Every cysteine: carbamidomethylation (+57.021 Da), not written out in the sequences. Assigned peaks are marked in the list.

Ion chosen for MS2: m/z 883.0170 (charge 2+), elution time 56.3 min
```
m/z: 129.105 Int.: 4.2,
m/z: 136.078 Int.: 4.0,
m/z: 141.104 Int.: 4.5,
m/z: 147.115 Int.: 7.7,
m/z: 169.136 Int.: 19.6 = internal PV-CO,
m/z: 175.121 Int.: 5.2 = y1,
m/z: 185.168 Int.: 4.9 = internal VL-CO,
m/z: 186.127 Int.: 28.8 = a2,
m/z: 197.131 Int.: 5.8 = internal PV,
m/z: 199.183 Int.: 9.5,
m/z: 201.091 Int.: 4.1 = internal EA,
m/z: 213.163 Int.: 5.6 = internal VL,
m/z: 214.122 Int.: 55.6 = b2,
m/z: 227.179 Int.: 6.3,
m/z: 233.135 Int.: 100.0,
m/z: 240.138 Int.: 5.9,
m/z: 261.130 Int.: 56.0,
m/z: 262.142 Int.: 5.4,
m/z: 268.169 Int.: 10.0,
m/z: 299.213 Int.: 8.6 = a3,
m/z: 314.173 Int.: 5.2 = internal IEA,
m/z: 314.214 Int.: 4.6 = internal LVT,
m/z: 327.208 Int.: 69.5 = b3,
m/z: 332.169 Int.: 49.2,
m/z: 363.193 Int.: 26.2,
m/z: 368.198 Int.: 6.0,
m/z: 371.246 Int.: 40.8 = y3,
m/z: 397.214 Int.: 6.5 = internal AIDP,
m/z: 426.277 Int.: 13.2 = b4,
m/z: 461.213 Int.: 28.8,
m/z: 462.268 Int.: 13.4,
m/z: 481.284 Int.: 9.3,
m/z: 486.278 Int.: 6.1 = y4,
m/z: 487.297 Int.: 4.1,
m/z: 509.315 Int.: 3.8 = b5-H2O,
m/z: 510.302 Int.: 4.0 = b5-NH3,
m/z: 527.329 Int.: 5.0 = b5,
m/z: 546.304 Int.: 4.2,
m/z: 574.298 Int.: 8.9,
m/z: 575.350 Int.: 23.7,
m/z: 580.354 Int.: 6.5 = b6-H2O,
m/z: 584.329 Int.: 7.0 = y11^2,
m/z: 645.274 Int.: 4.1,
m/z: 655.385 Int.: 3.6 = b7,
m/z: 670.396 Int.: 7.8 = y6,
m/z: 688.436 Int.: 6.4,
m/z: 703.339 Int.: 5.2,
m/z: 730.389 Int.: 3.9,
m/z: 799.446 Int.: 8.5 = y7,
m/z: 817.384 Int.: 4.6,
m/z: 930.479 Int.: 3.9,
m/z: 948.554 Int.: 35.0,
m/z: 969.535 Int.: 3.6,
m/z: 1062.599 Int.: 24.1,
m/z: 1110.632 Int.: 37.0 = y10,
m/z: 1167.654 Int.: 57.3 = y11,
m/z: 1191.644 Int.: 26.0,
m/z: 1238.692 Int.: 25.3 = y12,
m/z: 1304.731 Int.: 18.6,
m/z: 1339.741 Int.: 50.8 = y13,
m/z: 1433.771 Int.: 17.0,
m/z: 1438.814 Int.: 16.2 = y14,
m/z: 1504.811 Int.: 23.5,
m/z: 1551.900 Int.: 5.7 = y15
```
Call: NVLVTAGPTIEAIDPVR
Certainty: 0.90
Elemental formula: C78H133N21O25
Monoisotopic mass: 1763.9781 Da
Bonds covered: 11 of 16
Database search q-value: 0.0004
Source protein: Coenzyme A biosynthesis bifunctional protein CoaBC (coaBC, A0A2X0R907)
Taxon: Brochothrix thermosphacta

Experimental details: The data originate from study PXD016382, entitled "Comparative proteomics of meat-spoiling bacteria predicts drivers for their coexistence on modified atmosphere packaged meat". The sample: material: bacterial cells; medium: meat simulation medium; time: exponential growth phase. Proteins were cut into peptides with trypsin. Spectra were recorded on Q Exactive HF-X using HCD fragmentation.